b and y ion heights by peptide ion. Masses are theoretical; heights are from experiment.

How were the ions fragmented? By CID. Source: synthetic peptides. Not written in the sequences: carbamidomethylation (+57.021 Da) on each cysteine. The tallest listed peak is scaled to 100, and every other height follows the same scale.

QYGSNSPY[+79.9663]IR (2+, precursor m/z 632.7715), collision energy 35
288.203 : 7.0 y2 / 292.129 : 9.0 b2 / 349.151 : 5.0 b3 / 358.162 : 2.0 y5^2+ / 415.184 : 4.0 y6^2+
436.183 : 2.0 b4 / 458.700 : 7.0 y7^2+ / 487.211 : 17.0 y8^2+ / 531.233 : 7.0 y3 / 550.226 : 7.0 b5
568.742 : 13.0 y9^2+ / 628.285 : 52.0 y4 / 715.317 : 100.0 y5 / 829.360 : 20.0 y6 / 916.392 : 7.0 y7
973.414 : 37.0 y8 / 1090.424 : 3.0 b9 / 1136.477 : 1.0 y9

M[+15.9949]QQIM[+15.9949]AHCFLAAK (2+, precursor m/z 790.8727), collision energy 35
276.101 : 11.5 b2 / 289.187 : 19.2 y3 / 355.189 : 7.7 y6^2+ / 402.271 : 11.5 y4 / 404.160 : 38.5 b3
436.691 : 3.8 b7^2+ / 459.237 : 3.8 y8^2+ / 516.707 : 19.2 b8^2+ / 517.244 : 30.8 b4 / 532.754 : 30.8 y9^2+
549.340 : 26.9 y5 / 589.296 : 7.7 y10^2+ / 590.241 : 15.4 b9^2+ / 646.783 : 30.8 b10^2+ / 653.326 : 26.9 y11^2+
664.279 : 19.2 b5 / 682.301 : 26.9 b11^2+ / 709.370 : 61.5 y6 / 717.820 : 34.6 b12^2+ / 735.316 : 30.8 b6
846.429 : 61.5 y7 / 872.375 : 23.1 b7 / 917.466 : 65.4 y8 / 1032.406 : 15.4 b8 / 1064.502 : 100.0 y9
1177.586 : 53.9 y10 / 1179.474 : 19.2 b9 / 1292.558 : 34.6 b10 / 1305.644 : 23.1 y11 / 1363.596 : 34.6 b11
1434.633 : 15.4 b12

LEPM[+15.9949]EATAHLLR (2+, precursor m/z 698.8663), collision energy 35
538.346 : 2.0 y4 / 577.803 : 100.0 y10^2+ / 609.383 : 1.0 y5 / 710.431 : 2.0 y6 / 781.468 : 1.0 y7
910.510 : 2.0 y8 / 1154.599 : 3.0 y10

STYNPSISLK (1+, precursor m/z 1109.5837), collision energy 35
347.229 : 7.0 y3 / 460.313 : 11.0 y4 / 466.193 : 6.0 b4 / 547.345 : 4.0 y5 / 563.246 : 4.0 b5
644.398 : 100.0 y6 / 650.278 : 6.0 b6 / 758.441 : 26.0 y7 / 763.362 : 18.0 b7 / 850.394 : 12.0 b8
921.504 : 18.0 y8 / 963.478 : 15.0 b9 / 1022.552 : 2.0 y9

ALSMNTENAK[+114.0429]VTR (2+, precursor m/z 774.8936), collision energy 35
272.160 : 6.0 b3 / 276.167 : 18.0 y2 / 375.235 : 30.0 y3 / 403.201 : 2.0 b4 / 516.775 : 2.0 y8^2+
517.244 : 7.0 b5 / 573.797 : 12.0 y9^2+ / 617.373 : 34.0 y4 / 618.292 : 9.0 b6 / 639.317 : 28.0 y10^2+
682.833 : 100.0 y11^2+ / 688.410 : 22.0 y5 / 739.375 : 9.0 y12^2+ / 747.334 : 5.0 b7 / 802.453 : 45.0 y6
861.377 : 3.0 b8 / 931.496 : 39.0 y7 / 932.414 : 20.0 b9 / 1032.543 : 43.0 y8 / 1146.586 : 40.0 y9
1174.552 : 16.0 b10 / 1273.620 : 13.0 b11 / 1277.627 : 5.0 y10 / 1364.659 : 7.0 y11 / 1374.668 : 8.0 b12

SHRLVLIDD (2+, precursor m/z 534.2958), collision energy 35
225.098 : 3.0 b2 / 249.072 : 22.0 y2 / 297.180 : 4.0 b5^2+ / 353.722 : 26.0 b6^2+ / 362.156 : 10.0 y3
381.199 : 5.0 b3 / 410.264 : 85.0 b7^2+ / 422.250 : 3.0 y7^2+ / 467.777 : 100.0 b8^2+ / 475.240 : 22.0 y4
490.780 : 15.0 y8^2+ / 494.283 : 10.0 b4 / 574.308 : 5.0 y5 / 593.352 : 55.0 b5 / 687.392 : 12.0 y6
706.436 : 68.0 b6 / 819.520 : 49.0 b7 / 843.493 : 9.0 y7 / 934.547 : 1.0 b8

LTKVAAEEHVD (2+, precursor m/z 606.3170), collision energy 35
233.113 : 3.1 y2 / 343.234 : 6.2 b3 / 370.172 : 6.2 y3 / 442.302 : 20.3 b4 / 490.264 : 53.1 b9^2+
499.215 : 56.2 y4 / 513.340 : 10.9 b5 / 539.798 : 100.0 b10^2+ / 549.775 : 17.2 y10^2+ / 584.377 : 23.4 b6
628.257 : 10.9 y5 / 699.294 : 23.4 y6 / 713.419 : 10.9 b7 / 770.332 : 43.8 y7 / 842.462 : 7.8 b8
869.400 : 29.7 y8 / 979.521 : 7.8 b9 / 997.495 : 7.8 y9

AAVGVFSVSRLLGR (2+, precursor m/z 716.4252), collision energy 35
232.140 : 15.9 y2 / 242.150 : 4.5 b3 / 299.171 : 52.3 b4 / 345.224 : 20.5 y3 / 398.240 : 25.0 b5
400.759 : 4.5 y7^2+ / 444.275 : 15.9 y8^2+ / 458.309 : 56.8 y4 / 487.775 : 6.8 b10^2+ / 517.809 : 34.1 y9^2+
544.317 : 9.1 b11^2+ / 545.308 : 18.2 b6 / 567.343 : 27.3 y10^2+ / 595.854 : 68.2 y11^2+ / 600.859 : 11.4 b12^2+
614.410 : 22.7 y5 / 629.369 : 11.4 b13^2+ / 632.340 : 11.4 b7 / 645.388 : 81.8 y12^2+ / 680.907 : 29.5 y13^2+
701.442 : 84.1 y6 / 731.409 : 18.2 b8 / 800.510 : 18.2 y7 / 818.441 : 4.5 b9 / 887.542 : 29.5 y8
974.542 : 100.0 b10 / 1034.611 : 43.2 y9 / 1087.626 : 27.3 b11 / 1133.679 : 6.8 y10 / 1190.700 : 11.4 y11
1200.710 : 34.1 b12 / 1257.731 : 70.5 b13

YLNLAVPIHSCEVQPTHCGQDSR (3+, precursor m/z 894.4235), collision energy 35
262.151 : 2.0 y2 / 391.198 : 4.0 b3 / 504.282 : 2.0 b4 / 529.228 : 2.0 y9^2+ / 562.258 : 1.0 y5
575.319 : 4.0 b5 / 642.791 : 1.0 y11^2+ / 674.387 : 5.0 b6 / 722.289 : 2.0 y6 / 812.911 : 1.0 b14^2+
830.844 : 4.0 y14^2+ / 859.348 : 3.0 y7 / 899.373 : 1.0 y15^2+ / 1004.442 : 100.0 y17^2+ / 1053.976 : 34.0 y18^2+
1057.448 : 9.0 y9 / 1089.494 : 33.0 y19^2+ / 1146.036 : 8.0 y20^2+ / 1185.507 : 2.0 y10 / 1203.058 : 14.0 y21^2+
1210.560 : 20.0 b21^2+ / 1624.815 : 2.0 b14

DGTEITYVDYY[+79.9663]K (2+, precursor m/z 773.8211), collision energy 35
274.103 : 3.0 b3 / 390.142 : 2.0 y2 / 403.146 : 10.0 b4 / 516.230 : 17.0 b5 / 553.206 : 18.0 y3
572.752 : 3.0 y8^2+ / 617.278 : 14.0 b6 / 637.273 : 4.0 y9^2+ / 668.233 : 37.0 y4 / 687.797 : 12.0 y10^2+
716.308 : 13.0 y11^2+ / 767.301 : 22.0 y5 / 780.341 : 2.0 b7 / 879.409 : 13.0 b8 / 930.365 : 44.0 y6
994.436 : 8.0 b9 / 1031.412 : 100.0 y7 / 1144.496 : 28.0 y8 / 1273.539 : 11.0 y9 / 1400.529 : 7.0 b11

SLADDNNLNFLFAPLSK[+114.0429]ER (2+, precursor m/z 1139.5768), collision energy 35
546.299 : 3.0 y3 / 616.257 : 1.0 b6 / 633.331 : 8.0 y4 / 730.300 : 1.0 b7 / 746.416 : 2.0 y5
843.468 : 100.0 y6 / 888.973 : 3.0 y14^2+ / 914.505 : 68.0 y7 / 946.487 : 5.0 y15^2+ / 957.427 : 3.0 b9
1004.000 : 2.0 y16^2+ / 1039.519 : 4.0 y17^2+ / 1052.521 : 2.0 b18^2+ / 1061.574 : 42.0 y8 / 1104.496 : 7.0 b10
1174.658 : 29.0 y9 / 1217.580 : 4.0 b11 / 1321.726 : 16.0 y10 / 1364.648 : 7.0 b12 / 1435.685 : 29.0 b13
1548.853 : 5.0 y12 / 1645.822 : 2.0 b15 / 1662.896 : 3.0 y13 / 1776.939 : 1.0 y14

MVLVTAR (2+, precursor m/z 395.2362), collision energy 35
231.116 : 41.0 b2 / 246.156 : 1.0 y2 / 280.182 : 2.0 y5^2+ / 344.200 : 13.0 b3 / 347.204 : 12.0 y3
443.269 : 6.0 b4 / 446.272 : 19.0 y4 / 544.316 : 1.0 b5 / 559.356 : 100.0 y5 / 658.425 : 6.0 y6